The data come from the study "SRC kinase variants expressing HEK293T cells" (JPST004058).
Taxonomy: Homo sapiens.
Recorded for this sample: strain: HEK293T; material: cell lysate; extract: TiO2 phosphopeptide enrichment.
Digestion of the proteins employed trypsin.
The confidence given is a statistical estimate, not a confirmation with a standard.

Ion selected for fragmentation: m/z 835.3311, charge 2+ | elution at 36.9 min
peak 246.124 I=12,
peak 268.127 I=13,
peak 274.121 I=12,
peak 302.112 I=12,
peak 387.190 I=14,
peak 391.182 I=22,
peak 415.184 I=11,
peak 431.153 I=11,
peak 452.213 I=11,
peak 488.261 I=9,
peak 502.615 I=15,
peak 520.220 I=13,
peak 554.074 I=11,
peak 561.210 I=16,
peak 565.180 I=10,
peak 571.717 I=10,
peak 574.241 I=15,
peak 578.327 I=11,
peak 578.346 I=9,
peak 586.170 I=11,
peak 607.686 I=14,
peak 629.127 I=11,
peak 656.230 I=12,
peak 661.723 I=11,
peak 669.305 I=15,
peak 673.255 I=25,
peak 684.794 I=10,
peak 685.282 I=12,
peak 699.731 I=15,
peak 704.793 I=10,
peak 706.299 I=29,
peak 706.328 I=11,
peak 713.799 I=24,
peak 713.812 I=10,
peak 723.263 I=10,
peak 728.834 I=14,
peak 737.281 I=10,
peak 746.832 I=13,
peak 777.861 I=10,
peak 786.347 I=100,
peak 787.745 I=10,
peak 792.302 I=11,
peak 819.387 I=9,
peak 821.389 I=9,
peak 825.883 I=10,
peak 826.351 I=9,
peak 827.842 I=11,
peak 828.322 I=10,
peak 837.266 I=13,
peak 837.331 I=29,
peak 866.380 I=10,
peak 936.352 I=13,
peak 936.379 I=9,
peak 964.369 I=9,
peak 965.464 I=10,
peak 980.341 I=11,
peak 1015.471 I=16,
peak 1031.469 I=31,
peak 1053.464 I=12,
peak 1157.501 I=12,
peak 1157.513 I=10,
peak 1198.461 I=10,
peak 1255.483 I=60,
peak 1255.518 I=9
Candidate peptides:
1. DEGIGS(ph)PDIWEDEK (90%)
Mods: phosphorylation on S6 | Chemical formula: C68H101N16O31P | Precursor mass error: -4.8 ppm | Matched intensity: 39% | Cleavages seen: 8 of 13 | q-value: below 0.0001 | Protein match: Transcription factor AP-4 (TFAP4, Q01664) | Observed mass: 1668.648 Da | Residues the ladder does not order: D1-G3, P7-D8, D12-K14
Ion assignments:
peak 246.124 I=12 [none],
peak 268.127 I=13 [none],
peak 274.121 I=12 [none],
peak 302.112 I=12 [none],
peak 387.190 I=14 [a4],
peak 391.182 I=22 [y3],
peak 415.184 I=11 [b4],
peak 431.153 I=11 [int. WED],
peak 452.213 I=11 [none],
peak 488.261 I=9 [none],
peak 502.615 I=15 [none],
peak 520.220 I=13 [y4],
peak 554.074 I=11 [none],
peak 561.210 I=16 [none],
peak 565.180 I=10 [none],
peak 571.717 I=10 [none],
peak 574.241 I=15 [none],
peak 578.327 I=11 [none],
peak 578.346 I=9 [none],
peak 586.170 I=11 [none],
peak 607.686 I=14 [none],
peak 629.127 I=11 [none],
peak 656.230 I=12 [none],
peak 661.723 I=11 [none],
peak 669.305 I=15 [none],
peak 673.255 I=25 [none],
peak 684.794 I=10 [y11²⁺],
peak 685.282 I=12 [none],
peak 699.731 I=15 [none],
peak 704.793 I=10 [y12-NH3²⁺],
peak 706.299 I=29 [y5],
peak 706.328 I=11 [none],
peak 713.799 I=24 [none],
peak 713.812 I=10 [none],
peak 723.263 I=10 [none],
peak 728.834 I=14 [y13-H3PO4²⁺],
peak 737.281 I=10 [none],
peak 746.832 I=13 [none],
peak 777.861 I=10 [none],
peak 786.347 I=100 [p-H3PO4²⁺],
peak 787.745 I=10 [none],
peak 792.302 I=11 [none],
peak 819.387 I=9 [y6],
peak 821.389 I=9 [none],
peak 825.883 I=10 [none],
peak 826.351 I=9 [none],
peak 827.842 I=11 [none],
peak 828.322 I=10 [none],
peak 837.266 I=13 [none],
peak 837.331 I=29 [none],
peak 866.380 I=10 [b9-H3PO4],
peak 936.352 I=13 [none],
peak 936.379 I=9 [none],
peak 964.369 I=9 [b9],
peak 965.464 I=10 [none],
peak 980.341 I=11 [none],
peak 1015.471 I=16 [none],
peak 1031.469 I=31 [y8],
peak 1053.464 I=12 [none],
peak 1157.501 I=12 [none],
peak 1157.513 I=10 [y10-H3PO4],
peak 1198.461 I=10 [y9],
peak 1255.483 I=60 [y10],
peak 1255.518 I=9 [none]